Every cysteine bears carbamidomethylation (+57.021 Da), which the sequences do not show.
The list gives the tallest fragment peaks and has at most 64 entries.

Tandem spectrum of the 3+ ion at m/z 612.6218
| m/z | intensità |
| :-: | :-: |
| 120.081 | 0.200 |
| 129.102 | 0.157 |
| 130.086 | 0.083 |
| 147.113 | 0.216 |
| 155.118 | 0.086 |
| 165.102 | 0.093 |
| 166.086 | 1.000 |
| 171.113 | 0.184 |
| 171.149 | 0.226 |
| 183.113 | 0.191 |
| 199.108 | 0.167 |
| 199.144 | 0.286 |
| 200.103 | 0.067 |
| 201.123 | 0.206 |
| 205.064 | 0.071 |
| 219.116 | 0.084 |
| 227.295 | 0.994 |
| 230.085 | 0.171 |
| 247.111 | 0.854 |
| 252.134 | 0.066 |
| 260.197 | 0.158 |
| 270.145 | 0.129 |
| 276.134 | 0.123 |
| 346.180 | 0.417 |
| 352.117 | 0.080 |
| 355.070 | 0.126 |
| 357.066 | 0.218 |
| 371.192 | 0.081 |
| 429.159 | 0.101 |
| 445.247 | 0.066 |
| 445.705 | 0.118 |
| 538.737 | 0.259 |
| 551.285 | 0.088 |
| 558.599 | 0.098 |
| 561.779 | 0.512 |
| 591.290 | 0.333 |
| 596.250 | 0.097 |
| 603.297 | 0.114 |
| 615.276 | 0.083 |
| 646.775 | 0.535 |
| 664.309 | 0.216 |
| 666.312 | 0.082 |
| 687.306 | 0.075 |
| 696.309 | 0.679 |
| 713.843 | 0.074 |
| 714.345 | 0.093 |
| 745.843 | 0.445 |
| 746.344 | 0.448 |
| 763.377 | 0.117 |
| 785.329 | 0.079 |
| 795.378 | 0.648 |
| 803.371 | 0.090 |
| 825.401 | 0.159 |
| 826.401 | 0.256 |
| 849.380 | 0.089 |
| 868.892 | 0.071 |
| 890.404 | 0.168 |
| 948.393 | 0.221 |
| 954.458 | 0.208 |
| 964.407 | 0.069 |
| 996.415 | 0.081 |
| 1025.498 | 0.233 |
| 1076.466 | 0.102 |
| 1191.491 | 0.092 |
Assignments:
  147.113 y1
  260.197 y2
  551.285 y5
  666.312 y6
  803.371 y7
  890.404 y8
  445.705 y8 2+
  1076.466 y10
  538.737 y10 2+
  1191.491 y11
  596.250 y11 2+
  646.775 y12 2+
  696.309 y13 2+
  745.843 y14 2+
  795.378 y15 2+
  868.892 y16 2+
  247.111 b2
  346.180 b3
  445.247 b4
  129.102 y1-H2O
  130.086 y1-NH3
  826.401 y8-CH4SO
  664.309 y13-CH4SO 2+
  687.306 y13-H2O 2+
  713.843 y14-CH4SO 2+
  763.377 y15-CH4SO 2+
  183.113 b2-CH4SO
  219.116 a2
  591.290 parent-CH4SO 3+
  714.345 y14-CH4SO 2+ isotope
  746.344 y14 2+ isotope
Candidate peptides: {"VM(ox)VVVTDGESHDGSM(ox)LK": 0.99}
Modifications: oxidation on M2 and oxidation on M15
Precursor mass error: -0.3 ppm
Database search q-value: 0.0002
Source protein: Integrin alpha-2 (ITGA2, P17301)
Taxon: Homo sapiens

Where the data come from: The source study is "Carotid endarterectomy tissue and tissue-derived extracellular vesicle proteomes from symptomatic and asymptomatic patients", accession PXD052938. The sample under study is from Homo sapiens. Digestion: trypsin. The mass spectrometer used was Orbitrap Exploris 480, with HCD as the fragmentation method.